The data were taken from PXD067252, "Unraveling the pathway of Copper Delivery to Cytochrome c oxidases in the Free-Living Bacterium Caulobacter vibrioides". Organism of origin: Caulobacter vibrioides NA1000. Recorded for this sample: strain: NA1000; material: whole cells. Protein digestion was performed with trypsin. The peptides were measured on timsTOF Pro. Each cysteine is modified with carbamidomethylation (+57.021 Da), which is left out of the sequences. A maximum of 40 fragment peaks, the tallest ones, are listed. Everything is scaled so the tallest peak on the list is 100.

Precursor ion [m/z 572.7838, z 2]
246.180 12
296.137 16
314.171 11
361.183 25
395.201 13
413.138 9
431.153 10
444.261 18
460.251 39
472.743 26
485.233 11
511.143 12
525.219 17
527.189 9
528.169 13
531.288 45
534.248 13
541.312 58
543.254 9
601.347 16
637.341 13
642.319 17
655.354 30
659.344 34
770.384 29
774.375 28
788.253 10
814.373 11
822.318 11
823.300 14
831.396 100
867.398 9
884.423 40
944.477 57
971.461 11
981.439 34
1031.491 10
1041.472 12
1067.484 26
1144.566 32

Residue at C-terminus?
That is arginine (R).

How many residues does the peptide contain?
11 residues in total.

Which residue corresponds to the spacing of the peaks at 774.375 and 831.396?
The interval measures 57.021 and matches glycine (G), residue mass 57.021.

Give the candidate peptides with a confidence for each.
AELGDQAVADR, near certain

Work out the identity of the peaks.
[(314.17, "b3"), (361.18, "y3"), (460.25, "y4"), (472.74, "y9^2+"), (531.29, "y5"), (642.32, "y6-NH3"), (659.34, "y6"), (774.38, "y7"), (814.37, "y8-NH3"), (831.40, "y8"), (944.48, "y9"), (1144.57, "parent")]